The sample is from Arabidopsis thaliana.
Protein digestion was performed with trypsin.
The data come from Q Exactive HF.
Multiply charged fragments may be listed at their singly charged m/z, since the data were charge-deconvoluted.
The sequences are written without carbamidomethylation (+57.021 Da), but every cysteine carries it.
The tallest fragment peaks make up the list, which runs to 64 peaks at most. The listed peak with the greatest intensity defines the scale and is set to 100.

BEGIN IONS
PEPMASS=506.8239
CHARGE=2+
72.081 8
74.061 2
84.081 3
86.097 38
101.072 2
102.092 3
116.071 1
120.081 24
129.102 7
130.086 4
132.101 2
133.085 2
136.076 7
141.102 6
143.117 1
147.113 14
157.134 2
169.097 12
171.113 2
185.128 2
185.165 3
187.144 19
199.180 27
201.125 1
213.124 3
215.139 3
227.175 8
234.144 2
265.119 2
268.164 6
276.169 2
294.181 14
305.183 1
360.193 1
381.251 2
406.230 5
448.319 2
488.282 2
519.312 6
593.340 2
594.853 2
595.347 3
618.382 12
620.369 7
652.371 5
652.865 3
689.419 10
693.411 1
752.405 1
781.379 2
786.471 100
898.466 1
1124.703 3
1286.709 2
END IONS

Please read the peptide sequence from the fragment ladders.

The neutral mass is 1011.633 Da for the 2+ precursor at m/z 506.8239.

From a start of water plus a proton (19.018), the y ions read from the C-terminal end:
y1 147.113: +128.095 = K
y2 234.144: +87.031 = S
y3 305.183: +71.039 = A
y4 406.230: +101.047 = T
y5 519.312: +113.082 = L/I
y6 618.382: +99.070 = V
y7 689.419: +71.037 = A
y8 786.471: +97.052 = P
Step from the last y ion to MH+: 226.17 = maybe L/I + L/I

The steps fix <226.17>PAVLTASK, where a mass stands for residues that they leave open. I and L are not distinguished.

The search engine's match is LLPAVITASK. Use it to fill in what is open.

LL weighs 226.168, for the gap of 226.17.
Total: 1011.633 Da calculated, 1011.633 Da from the precursor.

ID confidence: very high, 99%
Interpreted peaks: Imm-V at 72.081, Imm-T at 74.061, Imm-K-NH3 at 84.081, Imm-L/I at 86.097, y1-H2O at 129.102, y1-NH3 at 130.086, internal PA-CO at 141.102, internal AV-CO at 143.117, y1 at 147.113, internal PA at 169.097, internal AV at 171.113, internal IT-CO at 187.144, a2 at 199.180, internal IT at 215.139, b2 at 227.175, y2 at 234.144, internal PAV at 268.164, y3 at 305.183, internal LPAV at 381.251, y4 at 406.230, y5 at 519.312, y6 at 618.382, y7 at 689.419, y8 at 786.471